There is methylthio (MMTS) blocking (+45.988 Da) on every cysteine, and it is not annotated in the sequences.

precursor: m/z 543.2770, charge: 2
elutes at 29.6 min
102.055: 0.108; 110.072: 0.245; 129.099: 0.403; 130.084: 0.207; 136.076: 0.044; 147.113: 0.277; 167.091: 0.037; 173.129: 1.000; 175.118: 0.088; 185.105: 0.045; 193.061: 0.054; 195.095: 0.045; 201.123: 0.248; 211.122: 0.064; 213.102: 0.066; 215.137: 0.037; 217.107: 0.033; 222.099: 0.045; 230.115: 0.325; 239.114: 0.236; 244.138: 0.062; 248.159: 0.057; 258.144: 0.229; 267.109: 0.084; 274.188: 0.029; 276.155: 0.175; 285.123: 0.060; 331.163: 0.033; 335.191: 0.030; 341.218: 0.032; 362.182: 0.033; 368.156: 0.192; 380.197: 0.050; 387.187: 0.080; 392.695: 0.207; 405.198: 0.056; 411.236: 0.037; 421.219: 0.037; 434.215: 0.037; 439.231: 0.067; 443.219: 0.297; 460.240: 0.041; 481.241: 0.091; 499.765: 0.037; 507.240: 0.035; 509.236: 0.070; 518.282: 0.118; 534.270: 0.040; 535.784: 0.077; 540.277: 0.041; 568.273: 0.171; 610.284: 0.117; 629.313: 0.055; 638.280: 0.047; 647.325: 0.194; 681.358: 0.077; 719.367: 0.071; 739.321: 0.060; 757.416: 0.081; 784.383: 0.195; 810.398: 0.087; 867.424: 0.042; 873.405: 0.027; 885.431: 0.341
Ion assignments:
immonium E	102.055
immonium H	110.072
y1	147.113
a2	173.129
b2	201.123
internal-IT	215.137
internal-TH	239.114
y2-H2O	258.144
internal-HE	267.109
y2	276.155
internal-THE	368.156
y3-H2O	387.187
y6++	392.695
y3	405.198
a4	411.236
b4-H2O	421.219
y7-H2O++	434.215
b4	439.231
y7++	443.219
internal-ITHE	481.241
y8++	499.765
internal-HEIE	509.236
y4	518.282
precursor-H2O++	534.270
a5	540.277
b5	568.273
y5-H2O	629.313
y5	647.325
b6	681.358
y6	784.383
b7	810.398
y7-H2O	867.424
y7	885.431
Putative IDs: {"SITHEIEEK": "very strong"}
Modifications: none
Elemental formula: C46H76N12O18
Error: -0.6 ppm
Explained intensity: 68%
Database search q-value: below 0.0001

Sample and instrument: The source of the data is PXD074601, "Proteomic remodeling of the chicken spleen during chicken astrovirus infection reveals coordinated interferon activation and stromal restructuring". The sample was taken from Gallus gallus. The study asks how chicken astrovirus infection, linked to white chick syndrome, changes the spleen proteome. Twenty-one-day-old specific-pathogen-free White Leghorn chickens were orally infected with the virus or given PBS, and spleens taken 4 days later were compared by label-free quantitative proteomics and integrated with earlier RNA-seq data. Conditions of this sample: strain: specific-pathogen-free White Leghorn; material: spleen; time: 4 days post-infection. The digesting enzyme was trypsin. Tandem mass spectra were obtained on Q Exactive.